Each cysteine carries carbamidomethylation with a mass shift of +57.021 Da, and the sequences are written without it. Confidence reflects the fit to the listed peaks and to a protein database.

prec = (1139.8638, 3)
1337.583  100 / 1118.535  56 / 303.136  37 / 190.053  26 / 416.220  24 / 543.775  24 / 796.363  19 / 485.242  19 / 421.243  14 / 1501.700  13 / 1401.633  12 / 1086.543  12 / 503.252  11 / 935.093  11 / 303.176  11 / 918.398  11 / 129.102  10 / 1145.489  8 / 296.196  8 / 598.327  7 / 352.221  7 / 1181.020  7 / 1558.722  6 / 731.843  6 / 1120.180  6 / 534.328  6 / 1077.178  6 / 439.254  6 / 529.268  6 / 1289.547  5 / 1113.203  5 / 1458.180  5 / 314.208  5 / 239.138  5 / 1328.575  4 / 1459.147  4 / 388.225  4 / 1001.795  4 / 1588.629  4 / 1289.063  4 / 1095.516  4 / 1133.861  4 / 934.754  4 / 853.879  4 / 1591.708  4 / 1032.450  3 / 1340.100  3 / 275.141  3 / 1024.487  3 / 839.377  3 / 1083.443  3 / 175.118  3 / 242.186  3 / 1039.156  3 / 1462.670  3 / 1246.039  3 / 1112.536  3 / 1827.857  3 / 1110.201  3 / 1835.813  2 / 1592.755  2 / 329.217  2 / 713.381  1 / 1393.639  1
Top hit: (ac)-M(ox)LLSLKPSEAPELDEDEGFGDWSQRPEQR, high
Molecular formula: C147H225N39O53S; Mass error: -3.9 ppm; From protein: Lymphocyte-specific protein 1 (LSP1, P33241); Position in protein: 63-91; Taxon: Homo sapiens; Order not shown by the fragments: S8-E9, P11-E12, L13-D14, G18-D21, W22-R25, P26-E27
Ions assigned:
1337.583  100 y23++ / 1118.535  56 prec-CH4SO+++ / 303.136  37 b2 / 190.053  26 b1 / 416.220  24 b3 / 543.775  24 y8++ / 796.363  19 y13++ / 485.242  19 b4-H2O / 421.243  14 b7++ / 1501.700  13 y26++ / 1401.633  12 y24++ / 1086.543  12 y8 / 503.252  11 b4 / 935.093  11 unassigned / 303.176  11 y2 / 918.398  11 y15++ / 129.102  10 unassigned / 1145.489  8 y19++ / 296.196  8 int. LLS-H2O / 598.327  7 b5-H2O / 352.221  7 b3-CH4SO / 1181.020  7 y20++ / 1558.722  6 unassigned / 731.843  6 y12++ / 1120.180  6 unassigned / 534.328  6 unassigned / 1077.178  6 unassigned / 439.254  6 b4-CH4SO / 529.268  6 y4 / 1289.547  5 unassigned / 1113.203  5 unassigned / 1458.180  5 y25++ / 314.208  5 int. LLS / 239.138  5 b2-CH4SO / 1328.575  4 y23-H2O++ / 1459.147  4 unassigned / 388.225  4 a3 / 1001.795  4 unassigned / 1588.629  4 unassigned / 1289.063  4 y22++ / 1095.516  4 unassigned / 1133.861  4 prec-H2O+++ / 934.754  4 unassigned / 853.879  4 y14++ / 1591.708  4 y13 / 1032.450  3 y17++ / 1340.100  3 unassigned / 275.141  3 a2 / 1024.487  3 unassigned / 839.377  3 unassigned / 1083.443  3 unassigned / 175.118  3 y1 / 242.186  3 int. LK / 1039.156  3 y27+++ / 1462.670  3 y12 / 1246.039  3 unassigned / 1112.536  3 unassigned / 1827.857  3 unassigned / 1110.201  3 unassigned / 1835.813  2 unassigned / 1592.755  2 unassigned / 329.217  2 int. SLK / 713.381  1 unassigned / 1393.639  1 unassigned

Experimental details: Source organism: Homo sapiens. The method of fragmentation was HCD.